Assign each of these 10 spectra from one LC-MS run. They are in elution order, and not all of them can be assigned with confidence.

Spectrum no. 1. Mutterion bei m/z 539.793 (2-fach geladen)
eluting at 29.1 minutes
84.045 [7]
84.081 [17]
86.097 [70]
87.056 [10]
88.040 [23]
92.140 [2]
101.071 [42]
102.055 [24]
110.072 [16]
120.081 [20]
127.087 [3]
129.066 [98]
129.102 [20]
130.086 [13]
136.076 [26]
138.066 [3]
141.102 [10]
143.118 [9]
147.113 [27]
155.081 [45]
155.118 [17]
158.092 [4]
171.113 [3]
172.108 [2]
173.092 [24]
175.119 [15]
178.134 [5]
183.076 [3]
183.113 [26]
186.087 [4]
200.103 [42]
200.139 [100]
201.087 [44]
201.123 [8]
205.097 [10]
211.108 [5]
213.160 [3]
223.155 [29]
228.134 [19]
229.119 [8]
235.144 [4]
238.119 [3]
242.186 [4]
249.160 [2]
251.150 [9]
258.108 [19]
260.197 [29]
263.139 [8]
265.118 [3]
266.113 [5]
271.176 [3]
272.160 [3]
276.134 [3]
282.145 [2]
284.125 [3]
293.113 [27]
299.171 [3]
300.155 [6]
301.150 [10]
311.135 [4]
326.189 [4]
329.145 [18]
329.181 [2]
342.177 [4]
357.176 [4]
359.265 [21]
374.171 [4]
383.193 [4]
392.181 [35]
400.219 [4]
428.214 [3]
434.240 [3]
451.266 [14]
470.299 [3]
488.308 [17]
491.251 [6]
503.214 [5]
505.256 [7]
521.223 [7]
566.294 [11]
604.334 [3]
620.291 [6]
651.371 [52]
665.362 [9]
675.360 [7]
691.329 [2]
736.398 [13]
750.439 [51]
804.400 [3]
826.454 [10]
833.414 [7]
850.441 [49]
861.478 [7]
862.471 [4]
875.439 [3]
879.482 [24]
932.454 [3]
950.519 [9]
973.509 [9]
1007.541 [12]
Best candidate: AGAEVYQ[+0.9840]VLK (0.99)
Monoisotopic mass: 1077.5706 Da
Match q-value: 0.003
Source protein: Enolase (eno, B5Y9E0)
What each peak is:
84.045,immonium E-H2O
84.081,immonium K-NH3
86.097,immonium L/I
101.071,a2
102.055,immonium E
129.066,b2
129.102,y1-H2O
130.086,y1-NH3
136.076,immonium Y
147.113,y1
172.108,a3
200.103,b3
242.186,y2-H2O
258.108,GAE internal
260.197,y2
282.145,AEV-H2O internal
300.155,AEV internal
301.150,a4
311.135,b4-H2O
326.189,y5^2
329.145,b4
357.176,GAEV internal
359.265,y3
374.171,EVY-H2O internal
392.181,EVY internal
400.219,a5
428.214,b5
470.299,y4-H2O
488.308,y4
491.251,VYQ[+0.9840]V internal
521.223,EVYQ[+0.9840] internal
651.371,y5
750.439,y6
861.478,y7-H2O
879.482,y7
950.519,y8
1007.541,y9

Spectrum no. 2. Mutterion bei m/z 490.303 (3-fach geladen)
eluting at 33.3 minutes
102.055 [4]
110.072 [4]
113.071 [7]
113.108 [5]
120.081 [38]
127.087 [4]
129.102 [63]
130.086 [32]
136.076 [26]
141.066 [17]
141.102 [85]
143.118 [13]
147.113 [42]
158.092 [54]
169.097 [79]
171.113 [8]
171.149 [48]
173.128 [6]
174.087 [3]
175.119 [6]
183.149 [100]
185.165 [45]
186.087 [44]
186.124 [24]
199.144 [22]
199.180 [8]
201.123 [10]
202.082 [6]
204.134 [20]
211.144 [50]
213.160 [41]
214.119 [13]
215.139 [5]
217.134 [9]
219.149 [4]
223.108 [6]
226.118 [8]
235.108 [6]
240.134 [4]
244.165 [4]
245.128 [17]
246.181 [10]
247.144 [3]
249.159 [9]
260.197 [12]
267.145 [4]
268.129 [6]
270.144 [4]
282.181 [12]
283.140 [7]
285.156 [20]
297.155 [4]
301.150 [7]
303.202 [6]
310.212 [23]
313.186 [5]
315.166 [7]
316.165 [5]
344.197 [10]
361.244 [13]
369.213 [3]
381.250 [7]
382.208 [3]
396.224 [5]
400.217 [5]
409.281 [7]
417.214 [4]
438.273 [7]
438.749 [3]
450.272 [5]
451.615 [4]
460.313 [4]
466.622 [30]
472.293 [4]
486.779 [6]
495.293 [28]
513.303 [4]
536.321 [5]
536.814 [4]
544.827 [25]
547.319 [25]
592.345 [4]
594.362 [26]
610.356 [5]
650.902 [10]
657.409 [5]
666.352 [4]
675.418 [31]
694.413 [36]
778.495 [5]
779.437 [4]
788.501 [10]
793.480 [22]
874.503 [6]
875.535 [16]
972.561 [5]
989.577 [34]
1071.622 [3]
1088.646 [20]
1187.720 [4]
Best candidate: no reliable match

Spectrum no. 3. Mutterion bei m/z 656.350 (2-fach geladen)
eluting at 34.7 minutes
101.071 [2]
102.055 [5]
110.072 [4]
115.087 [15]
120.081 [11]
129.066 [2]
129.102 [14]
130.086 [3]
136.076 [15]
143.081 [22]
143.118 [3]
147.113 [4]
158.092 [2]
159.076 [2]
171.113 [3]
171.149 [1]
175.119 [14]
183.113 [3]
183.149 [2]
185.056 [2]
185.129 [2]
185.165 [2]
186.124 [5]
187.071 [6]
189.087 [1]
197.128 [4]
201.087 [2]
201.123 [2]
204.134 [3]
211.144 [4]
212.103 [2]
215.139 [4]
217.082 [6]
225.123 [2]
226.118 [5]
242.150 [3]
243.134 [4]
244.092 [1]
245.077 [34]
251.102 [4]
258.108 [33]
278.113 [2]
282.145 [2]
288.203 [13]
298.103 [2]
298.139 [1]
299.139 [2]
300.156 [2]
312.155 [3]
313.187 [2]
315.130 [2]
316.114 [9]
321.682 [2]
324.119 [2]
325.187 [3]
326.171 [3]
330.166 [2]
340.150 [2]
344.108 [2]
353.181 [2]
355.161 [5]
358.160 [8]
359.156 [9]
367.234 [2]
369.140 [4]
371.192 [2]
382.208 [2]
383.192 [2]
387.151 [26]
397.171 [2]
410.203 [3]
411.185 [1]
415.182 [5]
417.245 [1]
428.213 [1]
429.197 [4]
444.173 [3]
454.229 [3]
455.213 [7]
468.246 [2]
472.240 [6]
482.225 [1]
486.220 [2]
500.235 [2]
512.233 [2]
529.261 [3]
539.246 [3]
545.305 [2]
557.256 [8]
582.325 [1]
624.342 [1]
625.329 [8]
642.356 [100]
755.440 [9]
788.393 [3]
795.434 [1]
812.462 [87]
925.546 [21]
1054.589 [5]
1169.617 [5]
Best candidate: AADEIGIPAE[+57.0215]LR (0.60)
What each peak is:
102.055,immonium E
115.087,a2
143.081,b2
143.118,IG-CO internal
158.092,y1-NH3
159.076,AD-CO internal
171.113,IG internal
175.119,y1
183.149,IP-CO internal
187.071,AD internal
211.144,IP internal
215.139,EI-CO internal
217.082,DE-CO internal
225.123,EI-H2O internal
243.134,EI internal
245.077,DE internal
258.108,b3
282.145,E[+57.0215]L-H2O internal
288.203,y2
298.103,ADE-H2O internal
300.156,E[+57.0215]L internal
316.114,ADE internal
340.150,DEI-H2O internal
353.181,AE[+57.0215]L-H2O internal
355.161,PAE[+57.0215] internal
358.160,DEI internal
359.156,a4
369.140,b4-H2O
371.192,AE[+57.0215]L internal
387.151,b4
415.182,DEIG internal
429.197,ADEI internal
468.246,IPAE[+57.0215] internal
472.240,a5
482.225,b5-H2O
500.235,b5
529.261,a6
539.246,b6-H2O
545.305,y4
557.256,b6
624.342,y5-H2O
625.329,y5-NH3
642.356,y5
755.440,y6
795.434,y7-NH3
812.462,y7
925.546,y8
1054.589,y9
1169.617,y10

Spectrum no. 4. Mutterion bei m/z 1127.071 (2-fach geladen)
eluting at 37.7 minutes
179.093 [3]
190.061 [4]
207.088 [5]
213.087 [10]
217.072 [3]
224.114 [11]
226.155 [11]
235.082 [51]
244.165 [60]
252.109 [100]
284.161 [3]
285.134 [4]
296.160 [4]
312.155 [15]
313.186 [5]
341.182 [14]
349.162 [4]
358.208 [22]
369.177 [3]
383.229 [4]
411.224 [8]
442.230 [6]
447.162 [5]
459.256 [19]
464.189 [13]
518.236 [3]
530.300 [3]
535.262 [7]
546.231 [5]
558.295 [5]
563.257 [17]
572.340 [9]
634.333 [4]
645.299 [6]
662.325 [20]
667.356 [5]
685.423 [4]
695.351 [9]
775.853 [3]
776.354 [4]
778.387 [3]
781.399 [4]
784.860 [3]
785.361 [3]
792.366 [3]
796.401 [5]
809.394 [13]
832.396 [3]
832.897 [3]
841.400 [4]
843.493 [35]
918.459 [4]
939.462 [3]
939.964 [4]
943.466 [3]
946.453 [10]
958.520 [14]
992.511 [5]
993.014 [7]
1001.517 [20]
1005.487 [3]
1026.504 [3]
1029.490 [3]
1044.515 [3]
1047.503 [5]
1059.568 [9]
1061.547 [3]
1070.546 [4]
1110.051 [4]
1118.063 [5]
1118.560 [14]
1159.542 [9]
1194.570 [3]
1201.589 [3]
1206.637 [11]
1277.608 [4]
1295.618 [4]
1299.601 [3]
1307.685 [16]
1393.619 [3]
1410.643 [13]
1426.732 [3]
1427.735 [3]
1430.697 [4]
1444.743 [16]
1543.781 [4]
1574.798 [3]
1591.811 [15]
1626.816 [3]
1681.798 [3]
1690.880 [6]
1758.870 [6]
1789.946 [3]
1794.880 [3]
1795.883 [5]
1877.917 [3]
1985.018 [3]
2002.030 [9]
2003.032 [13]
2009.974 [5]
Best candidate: NHPDVVFHTFTN[+0.9840]GTLLTNPK (0.99)
Monoisotopic mass: 2252.1226 Da
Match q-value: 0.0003
Source protein: Fe-S oxidoreductase (COPRO5265_1239, B5Y9U8)
What each peak is:
213.087,PD internal
224.114,a2
226.155,y2-H2O
235.082,b2-NH3
244.165,y2
252.109,b2
285.134,FH internal
312.155,PDV internal
341.182,y3-NH3
349.162,b3
358.208,y3
411.224,PDVV internal
442.230,y4-NH3
447.162,b4-NH3
459.256,y4
464.189,b4
535.262,a5
546.231,b5-NH3
558.295,PDVVF internal
563.257,b5
572.340,y5
634.333,a6
645.299,b6-NH3
662.325,b6
685.423,y6
695.351,PDVVFH internal
775.853,b14-H2O^2
776.354,b14-H2O^2+i
781.399,a7
784.860,b14^2
785.361,b14^2+i
792.366,b7-NH3
809.394,b7
832.396,b15-H2O^2
832.897,b15-H2O^2+i
841.400,b15^2
843.493,y8
918.459,a8
939.462,b17-H2O^2
939.964,b17-H2O^2+i
946.453,b8
958.520,y9
992.511,y18-H2O^2
993.014,y18-H2O^2+i
1001.517,y18^2
1005.487,b18^2
1029.490,b9-H2O
1047.503,b9
1059.568,y10
1118.063,prec-H2O^2
1118.560,prec-NH3^2
1194.570,b10
1206.637,y11
1277.608,b11-H2O
1295.618,b11
1307.685,y12
1393.619,b12-NH3
1410.643,b12
1426.732,y13-H2O
1427.735,y13-H2O+i
1444.743,y13
1574.798,y14-NH3
1591.811,y14
1681.798,b15
1690.880,y15
1789.946,y16
1794.880,b16
1795.883,b16+i
1877.917,b17-H2O
1985.018,y18-NH3
2002.030,y18
2003.032,y18+i
2009.974,b18

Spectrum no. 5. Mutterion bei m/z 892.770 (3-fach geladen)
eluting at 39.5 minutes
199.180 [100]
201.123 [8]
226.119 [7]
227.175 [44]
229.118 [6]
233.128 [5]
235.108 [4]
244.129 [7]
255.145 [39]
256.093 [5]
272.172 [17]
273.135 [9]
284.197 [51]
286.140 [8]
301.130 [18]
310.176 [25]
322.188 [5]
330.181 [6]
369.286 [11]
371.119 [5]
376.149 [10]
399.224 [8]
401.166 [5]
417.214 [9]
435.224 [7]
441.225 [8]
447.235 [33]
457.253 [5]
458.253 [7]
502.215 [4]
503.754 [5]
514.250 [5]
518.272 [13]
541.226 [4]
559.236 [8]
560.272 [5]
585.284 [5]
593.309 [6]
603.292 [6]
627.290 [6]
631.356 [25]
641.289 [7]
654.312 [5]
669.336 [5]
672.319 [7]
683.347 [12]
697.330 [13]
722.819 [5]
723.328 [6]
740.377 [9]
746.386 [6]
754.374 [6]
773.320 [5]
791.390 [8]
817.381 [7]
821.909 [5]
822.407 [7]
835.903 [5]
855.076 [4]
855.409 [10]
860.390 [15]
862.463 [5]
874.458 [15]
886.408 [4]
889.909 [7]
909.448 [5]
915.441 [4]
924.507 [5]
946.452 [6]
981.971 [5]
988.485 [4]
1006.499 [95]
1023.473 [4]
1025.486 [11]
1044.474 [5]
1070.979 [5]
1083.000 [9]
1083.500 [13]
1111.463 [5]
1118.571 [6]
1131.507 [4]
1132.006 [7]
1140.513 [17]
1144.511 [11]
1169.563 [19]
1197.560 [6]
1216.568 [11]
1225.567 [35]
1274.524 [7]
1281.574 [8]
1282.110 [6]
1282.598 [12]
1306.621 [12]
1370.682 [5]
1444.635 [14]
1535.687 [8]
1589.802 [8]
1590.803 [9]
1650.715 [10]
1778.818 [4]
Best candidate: ILGLDDSALKDN[+0.9840]NHYPYDLAHYK (0.50); or ILGLDDSALKDNN[+0.9840]HYPYDLAHYK (0.50)
Localization is not certain.
What each peak is (best match):
199.180,a2
201.123,LD-CO internal
227.175,b2
229.118,LD internal
244.129,KD internal
273.135,HY-CO internal
284.197,b3
286.140,GLD internal
301.130,HY internal
310.176,y2
322.188,LAH internal
376.149,PYD internal
399.224,LGLD internal
401.166,GLDD internal
447.235,y3
503.754,y8^2
518.272,y4
560.272,PYDLA internal
585.284,y9^2
631.356,y5
697.330,PYDLAH internal
746.386,y6
754.374,b14^2
817.381,y21^3
835.903,b15^2
855.076,y22^3
855.409,y22^3+i
889.909,y14^2
909.448,y7
946.452,y15^2
981.971,y16^2
988.485,y8-H2O
1006.499,y8
1023.473,b18^2
1025.486,y17^2
1083.000,y18^2
1083.500,y18^2+i
1131.507,y19-H2O^2
1132.006,y19-NH3^2
1140.513,y19^2
1169.563,y9
1216.568,y21-H2O^2
1225.567,y21^2
1282.110,y22^2
1306.621,y10
1370.682,b13
1535.687,y12
1650.715,y13
1778.818,y14

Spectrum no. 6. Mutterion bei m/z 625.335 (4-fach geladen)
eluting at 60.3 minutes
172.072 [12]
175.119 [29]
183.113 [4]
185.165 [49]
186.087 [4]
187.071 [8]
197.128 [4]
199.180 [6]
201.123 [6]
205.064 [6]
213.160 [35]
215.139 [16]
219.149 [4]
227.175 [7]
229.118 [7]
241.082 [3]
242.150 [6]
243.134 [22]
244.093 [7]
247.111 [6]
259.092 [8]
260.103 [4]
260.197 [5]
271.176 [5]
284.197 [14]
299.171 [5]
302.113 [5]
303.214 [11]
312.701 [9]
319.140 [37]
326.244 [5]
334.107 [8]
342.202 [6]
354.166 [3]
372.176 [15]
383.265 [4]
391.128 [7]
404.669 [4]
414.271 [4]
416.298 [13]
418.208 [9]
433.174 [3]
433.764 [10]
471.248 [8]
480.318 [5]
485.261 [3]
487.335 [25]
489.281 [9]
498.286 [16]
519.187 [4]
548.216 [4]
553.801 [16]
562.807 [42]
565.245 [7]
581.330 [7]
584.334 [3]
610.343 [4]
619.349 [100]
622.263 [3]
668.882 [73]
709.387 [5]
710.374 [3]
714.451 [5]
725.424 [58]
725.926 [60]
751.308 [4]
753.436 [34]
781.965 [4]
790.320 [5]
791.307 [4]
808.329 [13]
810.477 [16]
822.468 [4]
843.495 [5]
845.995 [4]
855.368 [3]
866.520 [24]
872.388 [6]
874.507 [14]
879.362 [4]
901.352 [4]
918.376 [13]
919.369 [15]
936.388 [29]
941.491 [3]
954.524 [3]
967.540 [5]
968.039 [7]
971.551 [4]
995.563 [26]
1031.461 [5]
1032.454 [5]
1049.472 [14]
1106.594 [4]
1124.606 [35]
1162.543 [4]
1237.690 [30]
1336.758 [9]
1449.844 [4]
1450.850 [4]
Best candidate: NGFVM[+15.9949]GEGAGILVLEELEHALKR (0.75)
What each peak is:
172.072,b2
175.119,y1
185.165,LV-CO internal
186.087,GAG internal
187.071,GE internal
199.180,IL-CO internal
205.064,M[+15.9949]G internal
213.160,LV internal
215.139,LE-CO internal
227.175,IL internal
241.082,EE-H2O internal
242.150,AGI internal
243.134,LE internal
244.093,GEG internal
247.111,VM[+15.9949] internal
259.092,EE internal
284.197,GIL internal
299.171,GAGI internal
302.113,b3-NH3
303.214,y2
312.701,y5^2
319.140,b3
326.244,ILV internal
334.107,M[+15.9949]GE internal
342.202,VLE internal
354.166,LEE-H2O internal
372.176,LEE internal
383.265,GILV internal
391.128,M[+15.9949]GEG internal
416.298,y3
418.208,b4
433.174,VM[+15.9949]GE internal
433.764,y7^2
471.248,VLEE internal
485.261,LEEL internal
487.335,y4
489.281,y8-H2O^2
498.286,y8^2
548.216,b5-NH3
553.801,y9-H2O^2
562.807,y9^2
565.245,b5
610.343,y10-H2O^2
619.349,y10^2
622.263,b6
668.882,y11^2
725.424,y12^2
725.926,y12^2+i
751.308,b7
753.436,y6
781.965,y13^2
790.320,b8-H2O
791.307,b8-NH3
808.329,b8
810.477,y14^2
845.995,y15^2
866.520,y7
872.388,b10-CH4SO
874.507,y16^2
879.362,b9
918.376,b10-H2O
919.369,b10-NH3
936.388,b10
967.540,y18^2
968.039,y18^2+i
995.563,y8
1031.461,b11-H2O
1032.454,b11-NH3
1049.472,b11
1106.594,y9-H2O
1124.606,y9
1237.690,y10
1336.758,y11
1449.844,y12
1450.850,y12+i

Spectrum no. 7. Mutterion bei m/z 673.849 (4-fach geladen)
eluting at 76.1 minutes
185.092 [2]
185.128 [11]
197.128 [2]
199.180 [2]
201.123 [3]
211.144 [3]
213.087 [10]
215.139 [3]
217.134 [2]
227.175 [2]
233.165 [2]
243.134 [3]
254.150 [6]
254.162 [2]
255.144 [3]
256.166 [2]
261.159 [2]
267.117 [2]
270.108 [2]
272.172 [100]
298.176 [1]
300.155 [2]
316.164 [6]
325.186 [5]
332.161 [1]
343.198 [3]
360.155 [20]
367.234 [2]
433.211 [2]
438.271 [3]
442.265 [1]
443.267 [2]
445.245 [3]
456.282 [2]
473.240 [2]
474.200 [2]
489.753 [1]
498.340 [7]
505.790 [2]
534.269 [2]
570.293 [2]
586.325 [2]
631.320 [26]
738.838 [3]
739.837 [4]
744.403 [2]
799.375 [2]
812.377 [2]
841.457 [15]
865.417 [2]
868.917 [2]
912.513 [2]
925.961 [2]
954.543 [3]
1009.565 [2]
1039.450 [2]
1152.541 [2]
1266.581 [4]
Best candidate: AIASLVSDEELNPDFILPLPFDPR with an aluminium ion in place of three protons (+23.958 Da); the site is not settled (0.90)
Source protein: Malic protein NAD-binding protein (Cthe_0344, A3DCA3)
What each peak is:
185.092,PD-CO internal
185.128,b2
199.180,IL-CO internal
201.123,SL internal
211.144,LP internal
213.087,PD internal
215.139,EL-CO internal
227.175,IL internal
233.165,FI-CO internal
243.134,EL internal
254.162,y2-H2O
255.144,y2-NH3
256.166,b3
261.159,FI internal
272.172,y2
316.164,y5^2
325.186,b4-H2O
343.198,b4
360.155,PDF internal
438.271,b5-H2O
456.282,b5
473.240,PDFI internal
474.200,NPDF internal
534.269,y4
570.293,PLPFD internal
586.325,PDFIL internal
631.320,y5
744.403,y6
841.457,y7
954.543,y8
1039.450,b10
1152.541,b11
1266.581,b12

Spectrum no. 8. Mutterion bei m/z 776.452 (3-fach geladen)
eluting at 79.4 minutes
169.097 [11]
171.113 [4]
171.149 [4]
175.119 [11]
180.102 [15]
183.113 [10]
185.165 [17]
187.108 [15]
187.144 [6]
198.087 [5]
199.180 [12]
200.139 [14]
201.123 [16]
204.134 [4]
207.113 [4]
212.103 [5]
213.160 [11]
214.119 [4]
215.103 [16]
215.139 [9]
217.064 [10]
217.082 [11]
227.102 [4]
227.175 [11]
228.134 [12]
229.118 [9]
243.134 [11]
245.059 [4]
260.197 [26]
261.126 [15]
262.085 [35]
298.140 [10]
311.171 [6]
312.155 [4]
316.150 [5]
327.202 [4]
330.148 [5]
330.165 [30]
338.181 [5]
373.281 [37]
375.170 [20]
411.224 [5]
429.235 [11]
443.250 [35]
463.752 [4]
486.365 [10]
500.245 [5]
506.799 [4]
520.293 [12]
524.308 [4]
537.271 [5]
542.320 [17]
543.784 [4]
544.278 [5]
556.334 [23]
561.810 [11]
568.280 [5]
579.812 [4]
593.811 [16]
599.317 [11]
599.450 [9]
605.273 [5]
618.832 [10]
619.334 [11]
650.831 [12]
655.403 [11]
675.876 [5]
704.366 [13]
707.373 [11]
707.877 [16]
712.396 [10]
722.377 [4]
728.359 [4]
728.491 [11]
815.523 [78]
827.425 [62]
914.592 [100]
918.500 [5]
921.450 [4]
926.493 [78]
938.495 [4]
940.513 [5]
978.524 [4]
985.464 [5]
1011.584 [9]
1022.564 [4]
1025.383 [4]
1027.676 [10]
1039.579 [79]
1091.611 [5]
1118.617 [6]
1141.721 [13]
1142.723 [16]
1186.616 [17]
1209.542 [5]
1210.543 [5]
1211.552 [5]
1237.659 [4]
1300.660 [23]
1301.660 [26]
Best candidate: VDIERLDVLMNLVSELIILK as its M+2 isotope (0.65); or VDIERLDVLMN[+0.9840]LVSELIILK as its M+1 isotope (0.20)
Deamidation and a 13C precursor both add about 1 Da.
Source protein: Chemotaxis protein CheA (cheA1, L7VI61)
What each peak is (best match):
187.108,a2
187.144,y3^2
215.103,b2
260.197,y2
298.140,VSE-H2O internal
312.155,SEL-H2O internal
316.150,VSE internal
327.202,NLV internal
330.165,SEL internal
373.281,y3
429.235,LVSE internal
443.250,SELI internal
486.365,y4
599.450,y5
728.491,y6
815.523,y7
914.592,y8
940.513,b8
1027.676,y9
1141.721,y10
1142.723,y10+i

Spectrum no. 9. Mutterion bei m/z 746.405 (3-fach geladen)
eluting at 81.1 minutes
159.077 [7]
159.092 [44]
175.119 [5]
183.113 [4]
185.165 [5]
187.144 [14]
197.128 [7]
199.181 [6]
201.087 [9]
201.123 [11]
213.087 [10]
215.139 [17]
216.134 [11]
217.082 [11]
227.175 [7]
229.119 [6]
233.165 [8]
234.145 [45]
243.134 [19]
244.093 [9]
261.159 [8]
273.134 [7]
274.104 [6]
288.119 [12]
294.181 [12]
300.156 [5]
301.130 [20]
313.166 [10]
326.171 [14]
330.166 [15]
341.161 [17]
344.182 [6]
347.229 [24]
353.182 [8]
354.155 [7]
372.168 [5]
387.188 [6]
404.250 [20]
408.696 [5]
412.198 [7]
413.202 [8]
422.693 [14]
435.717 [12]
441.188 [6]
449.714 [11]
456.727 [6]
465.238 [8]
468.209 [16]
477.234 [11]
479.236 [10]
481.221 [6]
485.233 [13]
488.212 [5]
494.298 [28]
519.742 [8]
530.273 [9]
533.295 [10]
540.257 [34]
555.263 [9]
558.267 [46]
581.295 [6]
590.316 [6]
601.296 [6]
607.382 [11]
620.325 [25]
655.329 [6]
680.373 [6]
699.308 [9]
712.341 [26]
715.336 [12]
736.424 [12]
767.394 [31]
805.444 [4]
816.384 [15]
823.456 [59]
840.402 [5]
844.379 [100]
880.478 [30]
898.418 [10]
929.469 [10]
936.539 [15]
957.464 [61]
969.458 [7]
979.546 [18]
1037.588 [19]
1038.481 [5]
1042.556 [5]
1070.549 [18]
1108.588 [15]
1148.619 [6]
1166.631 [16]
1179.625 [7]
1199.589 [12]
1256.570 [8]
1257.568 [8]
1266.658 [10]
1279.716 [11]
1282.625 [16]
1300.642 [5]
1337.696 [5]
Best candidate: SERDLNEILETISEIFLSK as its M+1 isotope (0.90)
Monoisotopic mass: 2235.1634 Da
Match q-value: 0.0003
Source protein: TldD/PmbA family (COPRO5265_1275, B5Y9Y1)
What each peak is:
216.134,y2-H2O
217.082,b2
234.145,y2
326.171,LET-H2O internal
330.166,ISE internal
344.182,LET internal
347.229,y3
422.693,b7^2
477.234,SEIF internal
479.236,b8^2
488.212,b4
494.298,y4
601.296,b5
607.382,y5
715.336,b6
736.424,y6
805.444,y7-H2O
816.384,a7
823.456,y7
844.379,b7
929.469,a8
936.539,y8
957.464,b8
1037.588,y9
1042.556,a9
1070.549,b9
1148.619,y10-H2O
1166.631,y10
1199.589,b10
1279.716,y11
1282.625,b11-H2O
1300.642,b11

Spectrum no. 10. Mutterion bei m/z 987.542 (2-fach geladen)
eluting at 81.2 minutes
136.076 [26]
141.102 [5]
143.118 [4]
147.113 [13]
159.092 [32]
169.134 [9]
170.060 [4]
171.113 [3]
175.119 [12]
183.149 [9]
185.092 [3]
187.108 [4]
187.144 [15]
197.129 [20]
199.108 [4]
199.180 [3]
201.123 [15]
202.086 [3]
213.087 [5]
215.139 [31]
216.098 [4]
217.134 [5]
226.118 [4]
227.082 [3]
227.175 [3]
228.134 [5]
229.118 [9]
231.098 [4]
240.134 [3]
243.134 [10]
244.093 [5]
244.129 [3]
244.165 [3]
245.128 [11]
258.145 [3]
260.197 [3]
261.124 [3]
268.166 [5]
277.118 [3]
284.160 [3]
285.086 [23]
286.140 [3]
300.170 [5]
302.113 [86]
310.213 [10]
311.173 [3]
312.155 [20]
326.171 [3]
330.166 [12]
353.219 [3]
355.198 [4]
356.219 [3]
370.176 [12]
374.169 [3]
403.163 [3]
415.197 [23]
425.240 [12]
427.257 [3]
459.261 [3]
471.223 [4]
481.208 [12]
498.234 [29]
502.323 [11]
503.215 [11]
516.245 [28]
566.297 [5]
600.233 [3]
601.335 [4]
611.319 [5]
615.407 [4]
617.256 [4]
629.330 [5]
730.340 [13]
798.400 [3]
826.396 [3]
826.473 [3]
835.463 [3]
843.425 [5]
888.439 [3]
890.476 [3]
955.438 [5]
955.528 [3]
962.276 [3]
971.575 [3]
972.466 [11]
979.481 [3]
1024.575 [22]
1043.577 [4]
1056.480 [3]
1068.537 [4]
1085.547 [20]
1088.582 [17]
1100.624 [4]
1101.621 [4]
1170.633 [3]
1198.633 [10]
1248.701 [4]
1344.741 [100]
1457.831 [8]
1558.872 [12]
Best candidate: WDITLPFEENLLELIK as its M+1 isotope (0.99)
Monoisotopic mass: 1972.0557 Da
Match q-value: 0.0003
Source protein: Radical SAM domain protein (COPRO5265_0683, B5Y8D4)
What each peak is:
147.113,y1
159.092,immonium W
260.197,y2
302.113,b2
312.155,DIT-H2O internal
330.166,DIT internal
356.219,LLE internal
374.169,PFE internal
415.197,b3
459.261,TLPF internal
498.234,b4-H2O
502.323,y4
503.215,PFEE internal
516.245,b4
601.335,a5
611.319,b5-H2O
615.407,y5
617.256,PFEEN internal
629.330,b5
730.340,PFEENL internal
971.575,y8
1100.624,y9
1101.621,y9+i
1344.741,y11
1457.831,y12
1558.872,y13

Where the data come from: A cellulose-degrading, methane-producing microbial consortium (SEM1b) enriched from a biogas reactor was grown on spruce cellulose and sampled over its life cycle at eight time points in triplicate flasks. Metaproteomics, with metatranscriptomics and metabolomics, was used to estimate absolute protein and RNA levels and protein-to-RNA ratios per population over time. Recorded for this sample: organism: SEM1b microbial consortium (Ruminiclostridium thermocellum, Coprothermobacter proteolyticus, Methanothermobacter thermautotrophicus and others); material: cells from culture; medium: spruce cellulose medium; time: 23 h. Proteins were subjected to digestion with trypsin. Precursors were fragmented using HCD; instrument: Q Exactive.